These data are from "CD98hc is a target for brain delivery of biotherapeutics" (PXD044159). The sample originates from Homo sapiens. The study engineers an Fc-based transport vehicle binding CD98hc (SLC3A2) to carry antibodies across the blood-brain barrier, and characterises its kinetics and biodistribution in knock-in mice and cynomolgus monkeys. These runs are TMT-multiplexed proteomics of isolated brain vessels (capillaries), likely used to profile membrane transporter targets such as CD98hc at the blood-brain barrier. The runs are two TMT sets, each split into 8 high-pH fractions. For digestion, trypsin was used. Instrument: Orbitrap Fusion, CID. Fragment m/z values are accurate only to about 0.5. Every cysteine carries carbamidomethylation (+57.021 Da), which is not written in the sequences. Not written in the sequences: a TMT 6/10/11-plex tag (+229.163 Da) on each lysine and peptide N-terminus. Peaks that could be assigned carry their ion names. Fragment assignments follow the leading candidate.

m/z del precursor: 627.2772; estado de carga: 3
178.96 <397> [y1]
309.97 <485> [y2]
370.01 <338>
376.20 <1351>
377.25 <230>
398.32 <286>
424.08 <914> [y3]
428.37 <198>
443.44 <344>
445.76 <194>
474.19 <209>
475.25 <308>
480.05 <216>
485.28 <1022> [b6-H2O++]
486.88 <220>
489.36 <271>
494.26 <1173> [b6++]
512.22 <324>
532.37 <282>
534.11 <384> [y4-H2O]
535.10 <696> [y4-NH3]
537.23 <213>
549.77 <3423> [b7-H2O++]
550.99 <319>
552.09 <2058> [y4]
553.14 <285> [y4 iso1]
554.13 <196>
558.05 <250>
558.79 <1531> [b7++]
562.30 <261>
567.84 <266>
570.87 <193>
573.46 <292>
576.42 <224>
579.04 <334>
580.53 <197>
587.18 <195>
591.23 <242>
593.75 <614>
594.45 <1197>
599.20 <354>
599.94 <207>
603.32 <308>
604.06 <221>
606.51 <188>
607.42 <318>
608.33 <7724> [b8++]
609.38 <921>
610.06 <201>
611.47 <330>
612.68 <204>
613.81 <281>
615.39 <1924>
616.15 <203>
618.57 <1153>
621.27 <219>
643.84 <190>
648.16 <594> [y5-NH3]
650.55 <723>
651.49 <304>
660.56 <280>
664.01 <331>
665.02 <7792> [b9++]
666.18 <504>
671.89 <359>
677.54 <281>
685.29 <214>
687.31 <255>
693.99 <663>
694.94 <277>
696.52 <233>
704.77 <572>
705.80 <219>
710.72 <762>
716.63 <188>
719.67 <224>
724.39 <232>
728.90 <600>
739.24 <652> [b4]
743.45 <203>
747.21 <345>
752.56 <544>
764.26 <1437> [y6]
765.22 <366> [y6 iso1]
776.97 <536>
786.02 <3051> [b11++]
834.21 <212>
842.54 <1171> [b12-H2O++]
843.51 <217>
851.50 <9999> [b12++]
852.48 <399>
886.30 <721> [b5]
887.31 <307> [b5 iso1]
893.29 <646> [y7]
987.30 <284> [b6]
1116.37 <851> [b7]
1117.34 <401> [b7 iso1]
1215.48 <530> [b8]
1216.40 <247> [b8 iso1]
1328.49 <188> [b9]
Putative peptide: EGYCFTEVLQNMC - 99%
Modified residues: only the fixed ones
Elemental formula: C77[13C]4H123N18[15N]O26S3
Matched intensity: 65%
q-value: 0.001